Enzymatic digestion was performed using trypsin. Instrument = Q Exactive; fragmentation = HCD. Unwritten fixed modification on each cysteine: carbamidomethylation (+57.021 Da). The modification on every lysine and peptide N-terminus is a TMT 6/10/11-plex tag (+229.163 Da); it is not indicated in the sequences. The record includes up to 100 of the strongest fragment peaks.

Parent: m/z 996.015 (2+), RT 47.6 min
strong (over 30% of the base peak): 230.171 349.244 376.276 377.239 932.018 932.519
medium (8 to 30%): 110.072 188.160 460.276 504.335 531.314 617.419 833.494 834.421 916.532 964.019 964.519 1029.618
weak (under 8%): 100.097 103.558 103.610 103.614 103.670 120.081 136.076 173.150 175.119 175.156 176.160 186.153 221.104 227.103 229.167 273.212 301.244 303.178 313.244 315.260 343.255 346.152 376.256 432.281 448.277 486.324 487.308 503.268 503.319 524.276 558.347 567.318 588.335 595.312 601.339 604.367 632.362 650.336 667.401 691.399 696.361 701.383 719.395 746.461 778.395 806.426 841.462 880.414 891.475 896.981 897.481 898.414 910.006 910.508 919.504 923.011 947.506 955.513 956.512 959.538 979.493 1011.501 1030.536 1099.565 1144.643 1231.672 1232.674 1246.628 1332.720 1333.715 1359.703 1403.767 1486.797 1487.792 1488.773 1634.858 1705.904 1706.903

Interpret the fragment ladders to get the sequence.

Taking the precursor at m/z 996.015 with its charge of 2+, we get a neutral mass of 1990.015 Da.

y ions, from the C-terminus, starting at water plus a proton (19.018):
y1 376.276: +357.258 = K(+229.16)
y2 504.335: +128.059 = Q
y3 617.419: +113.084 = L/I
y4 746.461: +129.042 = E
y5 833.494: +87.033 = S
MH+ - last y ion: 1157.53 = an open gap

b series, reading in from the N-terminus, initial value a proton (1.007):
b1 377.239: +376.232 = F with the terminal +229.16
b2 524.276: +147.037 = M(+15.99)
b3 595.312: +71.036 = A
b4 696.361: +101.049 = T
b6 898.414: +202.053 = a gap that could be D + S
b7 1011.501: +113.087 = L/I

b 1011.501 plus y 833.494 differs from the neutral mass plus two protons by 147.03 = M(+15.99)

So far the sequence reads FM(+15.99)AT[202.053]LM(+15.99)SELQK, with masses in place of the unread parts. I and L are not distinguished.

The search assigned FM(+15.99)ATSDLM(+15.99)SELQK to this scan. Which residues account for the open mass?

Gap 202.053 -> SD (202.059)
Total: 1990.016 Da calculated, 1990.015 Da from the precursor.

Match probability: 0.99
Peak identities:
mz,ion
376.28,y(1)
504.34,y(2)
617.42,y(3)
746.46,y(4)
833.49,y(5)
377.24,b(1)
524.28,b(2)
595.31,b(3)
696.36,b(4)
898.41,b(6)
1011.50,b(7)
486.32,y(2)-18
487.31,y(2)-17
916.53,y(6)-64
1029.62,y(7)-64
1144.64,y(8)-64
1231.67,y(9)-64
1332.72,y(10)-64
1403.77,y(11)-64
460.28,b(2)-64
531.31,b(3)-64
632.36,b(4)-64
719.40,b(5)-64
834.42,b(6)-64
880.41,b(6)-18
947.51,b(7)-64
349.24,a(1)
567.32,a(3)
964.02,p-64^2
120.08,Imm-F
230.17,tag ion
964.52,p-64^2+i
1232.67,y(9)-64+i
1333.72,y(10)-64+i